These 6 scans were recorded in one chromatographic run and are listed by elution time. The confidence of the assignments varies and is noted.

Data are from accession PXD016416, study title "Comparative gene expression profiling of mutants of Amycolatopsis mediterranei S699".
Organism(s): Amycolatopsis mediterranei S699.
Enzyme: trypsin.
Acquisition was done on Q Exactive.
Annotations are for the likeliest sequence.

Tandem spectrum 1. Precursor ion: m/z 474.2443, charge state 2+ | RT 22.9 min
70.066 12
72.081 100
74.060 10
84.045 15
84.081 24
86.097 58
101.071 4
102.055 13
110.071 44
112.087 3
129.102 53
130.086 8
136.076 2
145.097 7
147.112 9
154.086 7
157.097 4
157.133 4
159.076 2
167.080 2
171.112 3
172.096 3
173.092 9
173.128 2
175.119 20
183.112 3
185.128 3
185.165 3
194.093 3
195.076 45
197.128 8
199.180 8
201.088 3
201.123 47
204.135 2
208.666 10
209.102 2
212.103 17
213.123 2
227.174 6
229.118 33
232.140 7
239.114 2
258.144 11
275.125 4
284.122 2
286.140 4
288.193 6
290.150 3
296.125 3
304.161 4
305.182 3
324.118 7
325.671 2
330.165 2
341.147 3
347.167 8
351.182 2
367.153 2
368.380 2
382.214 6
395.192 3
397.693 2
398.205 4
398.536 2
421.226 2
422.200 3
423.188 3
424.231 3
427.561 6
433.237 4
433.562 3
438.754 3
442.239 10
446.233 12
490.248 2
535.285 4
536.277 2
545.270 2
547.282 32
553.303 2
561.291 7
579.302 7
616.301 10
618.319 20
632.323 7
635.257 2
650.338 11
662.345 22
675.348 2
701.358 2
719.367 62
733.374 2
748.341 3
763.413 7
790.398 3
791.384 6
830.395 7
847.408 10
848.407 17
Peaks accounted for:
y1: 175.119
y2: 347.167
y3: 446.233
y4: 547.282
y5: 618.319
y6: 719.367
y7: 848.407
b2: 229.118
b3: 330.165
y6-H2O: 701.358
y6-H2O++: 351.182
y7-H2O: 830.395
a2: 201.123
V immonium: 72.081
T immonium: 74.060
E-H2O immonium: 84.045
E immonium: 102.055
R-NH3 immonium: 112.087
Possible sequences:
1. VETATVD(cam)R | 0.75
Neutral mass: 946.474 Da

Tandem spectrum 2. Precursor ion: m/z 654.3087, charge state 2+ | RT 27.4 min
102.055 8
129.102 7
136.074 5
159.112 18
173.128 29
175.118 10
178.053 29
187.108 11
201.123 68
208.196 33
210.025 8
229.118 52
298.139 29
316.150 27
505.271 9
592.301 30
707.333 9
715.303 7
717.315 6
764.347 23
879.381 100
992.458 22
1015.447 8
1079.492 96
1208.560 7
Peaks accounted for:
y1: 175.118
y5: 505.271
y6: 592.301
y7: 764.347
y8: 879.381
y9: 992.458
y10: 1079.492
y11: 1208.560
b2: 229.118
b3: 316.150
b3-H2O: 298.139
a2: 201.123
int(SV-CO): 159.112
int(SV): 187.108
E immonium: 102.055
Possible sequences:
1. VESIDD(cam)SGSSVR | 0.55
2. VESID(cam)DSGSSVR | 0.20
Neutral mass: 1306.603 Da

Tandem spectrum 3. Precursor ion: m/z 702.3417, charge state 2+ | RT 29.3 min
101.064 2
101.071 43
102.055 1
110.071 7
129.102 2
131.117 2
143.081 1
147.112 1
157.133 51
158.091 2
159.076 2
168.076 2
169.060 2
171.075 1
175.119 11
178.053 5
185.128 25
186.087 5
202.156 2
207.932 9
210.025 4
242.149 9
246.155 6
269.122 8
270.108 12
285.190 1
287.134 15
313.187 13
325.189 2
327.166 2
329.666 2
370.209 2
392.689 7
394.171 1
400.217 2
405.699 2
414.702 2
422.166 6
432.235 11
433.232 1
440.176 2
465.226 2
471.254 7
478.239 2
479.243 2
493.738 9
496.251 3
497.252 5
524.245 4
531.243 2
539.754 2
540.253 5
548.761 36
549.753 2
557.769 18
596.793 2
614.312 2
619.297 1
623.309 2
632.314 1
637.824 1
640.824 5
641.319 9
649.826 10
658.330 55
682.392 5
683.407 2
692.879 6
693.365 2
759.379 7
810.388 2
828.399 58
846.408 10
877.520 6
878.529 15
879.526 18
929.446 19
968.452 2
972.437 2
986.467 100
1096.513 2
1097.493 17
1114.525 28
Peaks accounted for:
y1: 175.119
y2: 246.155
y3: 432.235
y5: 658.330
y6: 759.379
y7: 846.408
b2: 185.128
b3: 313.187
b4: 370.209
b9: 972.437
y1-NH3: 158.091
y7-H2O: 828.399
y7-H2O++: 414.702
a2: 157.133
a3: 285.190
Q immonium: 101.071
E immonium: 102.055
Possible sequences:
1. ALQGM(cam)STPEWAR | 0.75
Neutral mass: 1402.669 Da

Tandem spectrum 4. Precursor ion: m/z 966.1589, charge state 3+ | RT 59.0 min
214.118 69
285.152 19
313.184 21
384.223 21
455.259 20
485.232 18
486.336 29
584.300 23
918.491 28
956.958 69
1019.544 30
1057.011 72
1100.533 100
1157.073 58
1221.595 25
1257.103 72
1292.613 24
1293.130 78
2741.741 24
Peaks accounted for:
y4: 486.336
y8: 918.491
y9: 1019.544
y18++: 956.958
y20++: 1057.011
y21++: 1100.533
y22++: 1157.073
y23++: 1221.595
y24++: 1257.103
b3: 214.118
b4: 313.184
b5: 384.223
b6: 455.259
b7: 584.300
Possible sequences:
1. AAAVAAEISSIPGVTSSEDVTGPYDVIVR with a sodium ion in place of a proton (+21.982 Da) (unlocalised) | 0.40
Neutral mass: 2895.455 Da

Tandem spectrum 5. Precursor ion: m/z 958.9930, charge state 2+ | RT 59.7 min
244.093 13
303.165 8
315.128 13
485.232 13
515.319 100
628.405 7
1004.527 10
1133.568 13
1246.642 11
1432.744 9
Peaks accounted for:
y5: 515.319
y6: 628.405
y9: 1004.527
y10: 1133.568
y12: 1432.744
b5: 485.232
int(DQ): 244.093
int(DQA): 315.128
Possible sequences:
1. AVDQAWLENDFIPTVAK | 0.90
Chemical formula: C88H133N21O27
Error: +1.8 ppm
Neutral mass: 1915.971 Da
Order not fixed by the main ion series: A1-A5, W6-L7, N9-F11, P13-K17

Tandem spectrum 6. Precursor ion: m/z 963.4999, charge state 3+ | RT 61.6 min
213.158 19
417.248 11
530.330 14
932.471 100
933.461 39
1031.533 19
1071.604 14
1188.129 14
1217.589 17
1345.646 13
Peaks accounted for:
y3: 417.248
y8: 932.471
y9: 1031.533
y11: 1217.589
y13: 1345.646
b2: 213.158
b5: 530.330
b11: 1071.604
Possible sequences:
1. VIVFAVGDKAAEAEAAGADAVGTDELIER via the M+1 peak | 0.90
Chemical formula: C125H203N33O45
Neutral mass: 2887.478 Da (M+1 peak)
Order not fixed by the main ion series: V1-I2, V3-A5, V6-A11, E12-A16, G17-A18, D19-A20, G22-L26, I27-R29